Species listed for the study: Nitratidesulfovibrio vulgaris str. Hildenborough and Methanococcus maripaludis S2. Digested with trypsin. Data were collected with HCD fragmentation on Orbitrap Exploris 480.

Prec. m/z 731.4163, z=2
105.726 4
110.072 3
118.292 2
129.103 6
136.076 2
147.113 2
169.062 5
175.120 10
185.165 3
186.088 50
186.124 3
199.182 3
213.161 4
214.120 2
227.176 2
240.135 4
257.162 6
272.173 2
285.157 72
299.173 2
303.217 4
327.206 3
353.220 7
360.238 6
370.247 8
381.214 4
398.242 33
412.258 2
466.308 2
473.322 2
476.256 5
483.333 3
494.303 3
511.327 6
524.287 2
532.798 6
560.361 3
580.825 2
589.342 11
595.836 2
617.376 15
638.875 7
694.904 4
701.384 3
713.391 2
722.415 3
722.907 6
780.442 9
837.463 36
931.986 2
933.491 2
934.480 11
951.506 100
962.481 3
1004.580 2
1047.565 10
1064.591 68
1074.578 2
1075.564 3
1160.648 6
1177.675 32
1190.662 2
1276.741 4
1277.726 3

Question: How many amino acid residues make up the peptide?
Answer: 14 residues.

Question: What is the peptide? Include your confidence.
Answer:
1. ANVLINGYGSIGKR | very high, 99%

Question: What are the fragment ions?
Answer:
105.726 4 unassigned
110.072 3 unassigned
118.292 2 unassigned
129.103 6 unassigned
136.076 2 imm Y
147.113 2 unassigned
169.062 5 b2-NH3
175.120 10 y1
185.165 3 VL-CO internal
186.088 50 b2
186.124 3 GK internal
199.182 3 LI-CO internal
213.161 4 VL internal
214.120 2 NV internal
227.176 2 LI internal
240.135 4 unassigned
257.162 6 a3
272.173 2 unassigned
285.157 72 b3
299.173 2 unassigned
303.217 4 y2
327.206 3 NVL internal
353.220 7 unassigned
360.238 6 y3
370.247 8 a4
381.214 4 b4-NH3
398.242 33 b4
412.258 2 unassigned
466.308 2 unassigned
473.322 2 y4
476.256 5 y9 2+
483.333 3 a5
494.303 3 b5-NH3
511.327 6 b5
524.287 2 y10-NH3 2+
532.798 6 y10 2+
560.361 3 unassigned
580.825 2 y11-NH3 2+
589.342 11 y11 2+
595.836 2 unassigned
617.376 15 y6
638.875 7 y12 2+
694.904 4 unassigned
701.384 3 unassigned
713.391 2 unassigned
722.415 3 precursor-H2O 2+
722.907 6 precursor-NH3 2+
780.442 9 y7
837.463 36 y8
931.986 2 unassigned
933.491 2 y9-H2O
934.480 11 y9-NH3
951.506 100 y9
962.481 3 unassigned
1004.580 2 unassigned
1047.565 10 y10-NH3
1064.591 68 y10
1074.578 2 unassigned
1075.564 3 unassigned
1160.648 6 y11-NH3
1177.675 32 y11
1190.662 2 unassigned
1276.741 4 y12
1277.726 3 unassigned